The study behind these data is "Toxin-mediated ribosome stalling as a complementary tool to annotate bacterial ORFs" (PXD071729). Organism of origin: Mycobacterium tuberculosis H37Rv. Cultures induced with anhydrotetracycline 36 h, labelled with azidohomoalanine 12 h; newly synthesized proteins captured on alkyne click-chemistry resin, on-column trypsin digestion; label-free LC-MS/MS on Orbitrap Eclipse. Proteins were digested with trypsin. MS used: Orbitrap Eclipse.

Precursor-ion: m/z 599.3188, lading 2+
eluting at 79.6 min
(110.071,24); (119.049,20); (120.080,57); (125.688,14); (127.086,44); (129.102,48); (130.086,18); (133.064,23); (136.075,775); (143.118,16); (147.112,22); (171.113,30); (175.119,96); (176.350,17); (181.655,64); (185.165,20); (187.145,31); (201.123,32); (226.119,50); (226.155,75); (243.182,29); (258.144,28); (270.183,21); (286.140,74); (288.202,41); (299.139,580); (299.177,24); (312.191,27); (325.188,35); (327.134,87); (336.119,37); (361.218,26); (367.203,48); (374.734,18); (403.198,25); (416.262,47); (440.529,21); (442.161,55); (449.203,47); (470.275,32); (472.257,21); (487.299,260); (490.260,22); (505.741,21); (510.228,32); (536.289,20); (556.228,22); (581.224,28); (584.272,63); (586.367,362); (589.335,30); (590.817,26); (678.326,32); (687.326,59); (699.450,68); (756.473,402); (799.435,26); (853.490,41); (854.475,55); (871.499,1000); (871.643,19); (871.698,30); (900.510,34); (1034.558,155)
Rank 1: YYDGLVAQLR
ID confidence: very high
Chemical formula: C55H84N14O16; Error: +3.4 ppm; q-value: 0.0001; Order taken from the database: none
Assigned peaks: y1 = 175.119 | y2 = 288.202 | y3 = 416.262 | y4 = 487.299 | y5 = 586.367 | y6 = 699.450 | y7 = 756.473 | y8 = 871.499 | y9 = 1034.558 | b2 = 327.134 | b3 = 442.161 | y4-NH3 = 470.275 | y8-H2O = 853.490 | y8-NH3 = 854.475 | a2 = 299.139 | int. GL-CO = 143.118 | int. GL = 171.113 | int. GLV = 270.183 | int. DGL = 286.140 | int. YDG = 336.119 | int. YDGL = 449.203 | Imm-Y = 136.075